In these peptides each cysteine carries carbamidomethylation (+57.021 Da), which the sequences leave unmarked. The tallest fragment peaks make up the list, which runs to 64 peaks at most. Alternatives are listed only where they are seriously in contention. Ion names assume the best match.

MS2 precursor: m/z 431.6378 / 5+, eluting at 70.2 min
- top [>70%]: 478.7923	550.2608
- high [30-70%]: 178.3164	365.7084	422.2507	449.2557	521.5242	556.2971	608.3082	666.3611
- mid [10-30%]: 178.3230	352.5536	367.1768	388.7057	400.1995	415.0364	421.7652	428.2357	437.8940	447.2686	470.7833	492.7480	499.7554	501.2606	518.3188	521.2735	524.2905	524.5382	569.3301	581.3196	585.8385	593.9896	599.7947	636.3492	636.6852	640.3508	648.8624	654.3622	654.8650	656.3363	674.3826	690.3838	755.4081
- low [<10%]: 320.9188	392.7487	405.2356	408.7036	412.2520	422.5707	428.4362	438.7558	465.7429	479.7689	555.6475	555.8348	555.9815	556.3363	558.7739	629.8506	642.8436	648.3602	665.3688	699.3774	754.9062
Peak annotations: 365.7084 -> y6(2+); 422.2507 -> y7(2+); 478.7923 -> y8(2+); 352.5536 -> y9(3+); 585.8385 -> y10(2+); 470.7833 -> z8(2+); 690.3838 -> z13(2+); 754.9062 -> z14(2+); 408.7036 -> b7(2+); 492.7480 -> b9(2+); 550.2608 -> b10(2+); 367.1768 -> b10(3+); 599.7947 -> b11(2+); 400.1995 -> b11(3+); 656.3363 -> b12(2+); 437.8940 -> b12(3+); 405.2356 -> c3; 518.3188 -> c4; 388.7057 -> c6(2+); 465.7429 -> c8(2+); 501.2606 -> c9(2+); 558.7739 -> c10(2+); 608.3082 -> c11(2+); 666.3611 -> c18(3+); 428.2357 -> precursor-NH3(5+); 556.2971 -> internal PHIAH; 428.4362 -> precursor-NH3(5+) iso1; 755.4081 -> z14(2+) iso1
Best hit: HLHIEEGPADVLIPHIAHR
Probability correct: 0.99
Alternatives: nothing close
Modified residues: none
Formula: C97H152N30O26
Calculated monoisotopic mass: 2153.1494 Da
Mass error: +1.5 ppm
Cleavages seen: 12 of 18
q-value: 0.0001
Measured neutral mass: 2153.153 Da
Order taken from the database: H1-H3, P14-H18

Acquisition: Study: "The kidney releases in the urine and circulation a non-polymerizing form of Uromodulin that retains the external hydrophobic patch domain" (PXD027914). Recorded for this sample: organism: Homo sapiens; method: Orbitrap Fusion Lumos, trypsin digest, EThcD. The protein sample was treated with trypsin for digestion. Fragmentation used: EThcD.